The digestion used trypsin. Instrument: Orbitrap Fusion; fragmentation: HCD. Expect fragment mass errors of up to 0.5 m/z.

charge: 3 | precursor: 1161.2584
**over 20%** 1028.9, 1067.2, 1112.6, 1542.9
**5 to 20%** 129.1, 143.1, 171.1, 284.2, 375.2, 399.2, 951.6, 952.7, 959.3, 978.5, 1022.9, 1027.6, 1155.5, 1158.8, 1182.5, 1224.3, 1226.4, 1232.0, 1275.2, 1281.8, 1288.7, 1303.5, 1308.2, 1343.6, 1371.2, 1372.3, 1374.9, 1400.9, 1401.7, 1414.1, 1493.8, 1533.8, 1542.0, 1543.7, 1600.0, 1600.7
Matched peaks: y9 978.5 | y11 +GF 1182.5 | y12 +V 1281.8 | y22++ 1226.4 | y25++ +SVY 1400.9 | y27++ +GE 1493.8 | y28++ +P 1542.0 | y28+++ 1028.9 | y29++ +D 1600.0 | y29+++ 1067.2 | b2 +GL 171.1 | b3 +I 284.2 | b4 +D 399.2 | b31+++ 1112.6 | y1-H2O 129.1 | b19-H2O++ 1027.6 | a2 143.1 | p-H2O+++ 1155.5
Call: GLIDPGESVYEAANRELKEEVGFGANDLTFLK
Certainty: 0.90
Modified residues: none
Molecular formula: C155H241N39O52
Calculated monoisotopic mass: 3480.7413 Da
Error: +3.5 ppm
Bonds covered: 10 of 31
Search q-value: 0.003
Order not fixed by the main ion series: G1-L2, G6-E7, S8-Y10, E11-E20, G22-F23, G24-L31